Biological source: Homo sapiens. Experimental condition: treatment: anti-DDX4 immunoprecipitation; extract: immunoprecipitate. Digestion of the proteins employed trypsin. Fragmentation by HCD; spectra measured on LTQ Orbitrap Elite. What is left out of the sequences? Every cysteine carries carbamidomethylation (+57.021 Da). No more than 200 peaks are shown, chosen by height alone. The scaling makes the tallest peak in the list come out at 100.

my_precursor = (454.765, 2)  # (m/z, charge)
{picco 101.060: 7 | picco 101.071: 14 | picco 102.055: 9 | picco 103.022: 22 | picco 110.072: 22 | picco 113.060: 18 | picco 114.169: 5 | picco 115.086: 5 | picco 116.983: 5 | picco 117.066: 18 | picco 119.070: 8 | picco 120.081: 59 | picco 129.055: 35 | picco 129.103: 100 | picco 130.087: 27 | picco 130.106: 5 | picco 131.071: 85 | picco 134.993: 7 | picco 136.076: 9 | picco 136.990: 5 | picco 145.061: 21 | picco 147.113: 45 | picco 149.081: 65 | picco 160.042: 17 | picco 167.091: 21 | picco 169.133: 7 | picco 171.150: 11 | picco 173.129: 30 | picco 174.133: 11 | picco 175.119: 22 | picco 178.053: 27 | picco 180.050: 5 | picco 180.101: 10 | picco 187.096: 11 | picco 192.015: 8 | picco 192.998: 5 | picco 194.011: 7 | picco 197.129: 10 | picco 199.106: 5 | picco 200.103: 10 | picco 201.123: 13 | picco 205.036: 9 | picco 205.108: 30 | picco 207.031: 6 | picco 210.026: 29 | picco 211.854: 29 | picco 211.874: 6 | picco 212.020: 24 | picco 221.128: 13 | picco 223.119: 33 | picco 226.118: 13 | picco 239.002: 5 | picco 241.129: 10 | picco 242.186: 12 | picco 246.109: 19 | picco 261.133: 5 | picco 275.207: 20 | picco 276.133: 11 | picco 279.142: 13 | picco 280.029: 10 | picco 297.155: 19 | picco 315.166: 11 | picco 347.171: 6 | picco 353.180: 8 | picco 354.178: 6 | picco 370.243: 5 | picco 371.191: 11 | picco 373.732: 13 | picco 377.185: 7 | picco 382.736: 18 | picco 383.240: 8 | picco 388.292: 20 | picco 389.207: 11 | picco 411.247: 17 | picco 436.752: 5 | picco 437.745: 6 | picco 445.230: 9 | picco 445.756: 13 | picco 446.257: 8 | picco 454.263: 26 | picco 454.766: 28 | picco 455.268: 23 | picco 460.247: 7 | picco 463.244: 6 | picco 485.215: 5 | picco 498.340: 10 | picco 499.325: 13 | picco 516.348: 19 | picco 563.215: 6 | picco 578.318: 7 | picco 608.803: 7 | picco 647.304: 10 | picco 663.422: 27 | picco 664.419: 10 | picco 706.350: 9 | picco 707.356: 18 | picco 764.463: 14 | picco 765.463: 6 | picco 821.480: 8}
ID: SGTFQLKK
Conf.: 0.99
PTMs: none | Chemical formula: C41H69N11O12 | Calculated monoisotopic mass: 907.5127 Da | Share of listed intensity explained: 36% | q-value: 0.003 | Protein's organism: Homo sapiens
Fragment annotation: 101.07 Imm-Q, 117.07 a(2)+, 120.08 Imm-F, 129.10 y(1)-H2O+, 130.09 y(1)-NH3+, 130.11 y(1)-H2O+ isotope, 145.06 b(2)+, 147.11 y(1)+, 246.11 b(3)+, 275.21 y(2)+, 370.24 internal-QLK, 373.73 y(6)-H2O++, 382.74 y(6)++, 383.24 y(6)++ isotope, 388.29 y(3)+, 411.25 y(7)++, 445.76 p-H2O++, 446.26 p-H2O++ isotope, 454.77 p++, 455.27 p++ isotope, 498.34 y(4)-H2O+, 499.33 y(4)-NH3+, 516.35 y(4)+, 663.42 y(5)+, 764.46 y(6)+, 765.46 y(6)+ isotope, 821.48 y(7)+